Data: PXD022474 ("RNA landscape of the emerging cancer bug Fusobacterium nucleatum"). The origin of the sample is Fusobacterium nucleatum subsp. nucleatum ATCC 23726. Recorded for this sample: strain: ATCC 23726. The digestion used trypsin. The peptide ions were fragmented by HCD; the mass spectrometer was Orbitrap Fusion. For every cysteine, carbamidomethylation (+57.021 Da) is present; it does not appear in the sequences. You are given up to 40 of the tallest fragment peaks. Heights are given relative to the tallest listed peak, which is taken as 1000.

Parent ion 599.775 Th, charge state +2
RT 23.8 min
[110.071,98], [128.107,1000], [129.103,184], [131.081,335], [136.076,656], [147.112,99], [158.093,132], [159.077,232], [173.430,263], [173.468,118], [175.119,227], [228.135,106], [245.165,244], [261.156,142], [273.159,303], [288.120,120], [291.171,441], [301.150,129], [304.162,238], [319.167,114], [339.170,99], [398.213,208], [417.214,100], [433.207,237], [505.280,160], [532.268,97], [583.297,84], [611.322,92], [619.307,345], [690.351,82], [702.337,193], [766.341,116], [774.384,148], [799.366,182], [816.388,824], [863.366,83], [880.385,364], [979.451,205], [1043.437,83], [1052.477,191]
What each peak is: 128.107 [a1], 816.388 [y7-CH4SO], 136.076 [Y immonium], 291.171 [a2], 880.385 [y7], 619.307 [y5], 304.162 [y2], 433.207 [b3], 175.119 [y1], 979.451 [y8-CH4SO], 702.337 [y6-CH4SO], 158.093 [y1-NH3], 301.150 [b2-H2O], 766.341 [b6], 319.167 [b2], 532.268 [y4], 1043.437 [y8], 863.366 [y7-NH3]
Match: [Acetyl]-LYNM[Oxidation]SVEER
Conf.: 0.80
Alternative assignments: anything else (0.20)
Precursor neutral mass: 1197.535 Da